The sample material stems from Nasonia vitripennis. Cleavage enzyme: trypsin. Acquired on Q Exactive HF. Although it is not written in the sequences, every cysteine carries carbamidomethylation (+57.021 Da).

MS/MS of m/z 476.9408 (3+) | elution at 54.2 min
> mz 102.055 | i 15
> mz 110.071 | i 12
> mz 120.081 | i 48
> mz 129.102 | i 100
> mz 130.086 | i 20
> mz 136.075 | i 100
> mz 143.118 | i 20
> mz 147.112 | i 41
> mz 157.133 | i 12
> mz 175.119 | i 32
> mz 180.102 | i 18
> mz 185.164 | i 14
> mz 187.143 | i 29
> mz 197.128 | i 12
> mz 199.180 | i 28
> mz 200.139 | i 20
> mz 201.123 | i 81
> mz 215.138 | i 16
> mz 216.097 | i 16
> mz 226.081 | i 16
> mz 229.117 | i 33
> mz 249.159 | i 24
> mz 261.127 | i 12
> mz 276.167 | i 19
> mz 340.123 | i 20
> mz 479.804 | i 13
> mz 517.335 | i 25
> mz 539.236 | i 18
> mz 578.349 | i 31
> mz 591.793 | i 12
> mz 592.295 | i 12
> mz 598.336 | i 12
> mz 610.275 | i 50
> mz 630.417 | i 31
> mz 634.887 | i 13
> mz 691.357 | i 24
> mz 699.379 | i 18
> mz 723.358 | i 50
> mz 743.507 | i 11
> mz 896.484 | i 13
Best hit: ENNLTNIIELKK
Confidence: 0.90
PTMs: none; Precursor error: +1.5 ppm; Intensity explained: 28%; Cleavages seen: 5 of 11; Taxon: Nasonia vitripennis; Neutral mass: 1427.801 Da; Stretches of unproven order: E1-L4, T5-N6, E9-K11
Peaks accounted for: 147.112 = y1, 517.335 = y4, 630.417 = y5, 743.507 = y6, 479.804 = y8²⁺, 129.102 = y1-H2O, 130.086 = y1-NH3, 226.081 = b2-H2O, 340.123 = b3-H2O, 102.055 = a1, 216.097 = a2